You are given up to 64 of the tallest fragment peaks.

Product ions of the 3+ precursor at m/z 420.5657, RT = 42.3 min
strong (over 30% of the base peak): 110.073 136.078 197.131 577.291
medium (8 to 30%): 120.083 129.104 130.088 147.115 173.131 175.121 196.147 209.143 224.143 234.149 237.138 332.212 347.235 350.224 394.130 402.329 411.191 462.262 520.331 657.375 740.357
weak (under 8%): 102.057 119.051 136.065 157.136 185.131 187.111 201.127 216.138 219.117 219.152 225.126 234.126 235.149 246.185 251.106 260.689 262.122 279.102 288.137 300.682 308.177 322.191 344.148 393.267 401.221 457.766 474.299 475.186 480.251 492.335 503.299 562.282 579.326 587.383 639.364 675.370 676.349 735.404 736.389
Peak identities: 147.115 [y1] | 234.149 [y2] | 347.235 [y3] | 462.262 [y4] | 577.291 [y5] | 740.357 [y6] | 237.138 [b2] | 350.224 [b3] | 520.331 [b5] | 129.104 [y1-H2O] | 130.088 [y1-NH3] | 216.138 [y2-H2O] | 332.212 [b3-H2O] | 209.143 [a2] | 492.335 [a5] | 157.136 [internal LA-CO] | 173.131 [internal LS-CO] | 185.131 [internal LA] | 201.127 [internal LS] | 251.106 [internal YD-CO] | 279.102 [internal YD] | 344.148 [internal DDL] | 394.130 [internal YDD] | 110.073 [immonium H] | 136.078 [immonium Y]
Suggested sequence: HVLAVYDDLSK, probability 99%
PTMs: none | Calculated mass: 1258.6558 Da | Intensity explained: 62% | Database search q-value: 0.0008 | Species: Brochothrix thermosphacta | Measured neutral mass: 1258.675 Da | Residues the ladder does not order: H1-V2, A4-V5

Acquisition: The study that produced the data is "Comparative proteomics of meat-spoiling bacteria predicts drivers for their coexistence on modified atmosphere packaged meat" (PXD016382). Sample details: material: bacterial cells; medium: meat simulation medium; time: exponential growth phase. Peptides were generated by digestion with trypsin. Instrument and fragmentation method: Q Exactive HF-X, HCD.